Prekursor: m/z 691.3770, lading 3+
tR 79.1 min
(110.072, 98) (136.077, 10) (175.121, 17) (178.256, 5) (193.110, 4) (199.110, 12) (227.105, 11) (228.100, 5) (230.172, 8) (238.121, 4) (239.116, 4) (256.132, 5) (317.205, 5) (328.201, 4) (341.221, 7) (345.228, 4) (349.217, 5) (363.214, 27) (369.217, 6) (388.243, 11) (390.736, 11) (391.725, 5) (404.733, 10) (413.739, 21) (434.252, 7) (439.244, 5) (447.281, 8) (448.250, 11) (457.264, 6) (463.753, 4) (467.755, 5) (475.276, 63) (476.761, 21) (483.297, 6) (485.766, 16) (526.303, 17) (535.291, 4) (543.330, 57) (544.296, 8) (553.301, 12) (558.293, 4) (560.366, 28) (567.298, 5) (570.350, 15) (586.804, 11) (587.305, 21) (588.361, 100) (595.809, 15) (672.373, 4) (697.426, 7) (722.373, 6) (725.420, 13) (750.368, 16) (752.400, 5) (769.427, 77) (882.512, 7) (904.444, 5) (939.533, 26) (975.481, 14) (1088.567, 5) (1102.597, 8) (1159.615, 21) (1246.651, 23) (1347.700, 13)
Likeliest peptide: [TMT6plex]-SASLHTSGYGLPEPTGLR
Probability: 99%
Molecular formula: C88[13C]4H147N24[15N]O29 | Theoretical neutral mass: 2071.0901 Da | Precursor error: +9.2 ppm | Share of listed intensity explained: 84% | Bonds covered: 15 of 17 | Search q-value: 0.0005 | Order not fixed by the main ion series: P14-T15, G16-L17
Peak identities:
| m/z | ion |
|---|---|
| 110.07 | imm H |
| 136.08 | imm Y |
| 175.12 | y1 |
| 199.11 | internal-PT |
| 227.11 | internal-PE |
| 230.17 | whole tag |
| 238.12 | internal-PTG-18 |
| 239.12 | internal-HT |
| 256.13 | internal-PTG |
| 317.21 | b1 |
| 328.20 | y3-17 |
| 345.23 | y3 |
| 363.21 | b5^2 |
| 369.22 | internal-PTGL |
| 388.24 | b2 |
| 404.73 | b6-18^2 |
| 413.74 | b6^2 |
| 447.28 | a3 |
| 448.25 | b7-18^2 |
| 457.26 | b3-18 |
| 475.28 | b3 |
| 476.76 | b8-18^2 |
| 485.77 | b8^2 |
| 526.30 | y5-17 |
| 543.33 | y5 |
| 558.29 | b9-18^2 |
| 560.37 | a4 |
| 567.30 | b9^2 |
| 570.35 | b4-18 |
| 586.80 | b10-18^2 |
| 588.36 | b4 |
| 595.81 | b10^2 |
| 672.37 | y6 |
| 697.43 | a5 |
| 725.42 | b5 |
| 752.40 | y7-17 |
| 769.43 | y7 |
| 882.51 | y8 |
| 939.53 | y9 |
| 1102.60 | y10 |
| 1159.62 | y11 |
| 1246.65 | y12 |
| 1347.70 | y13 |

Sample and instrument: Biological source: Desulfitobacterium hafniense DCB-2. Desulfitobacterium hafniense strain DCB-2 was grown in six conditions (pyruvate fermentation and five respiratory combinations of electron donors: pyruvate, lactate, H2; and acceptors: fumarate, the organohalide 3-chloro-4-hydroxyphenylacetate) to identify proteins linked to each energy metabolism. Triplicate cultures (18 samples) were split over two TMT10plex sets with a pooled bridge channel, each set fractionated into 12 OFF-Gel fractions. Conditions of this sample: strain: DCB-2; material: cells; extract: OFF-Gel peptide fraction; fraction: 09. Proteins were subjected to digestion with trypsin. Instrument: Orbitrap Fusion Lumos (fragmentation by HCD).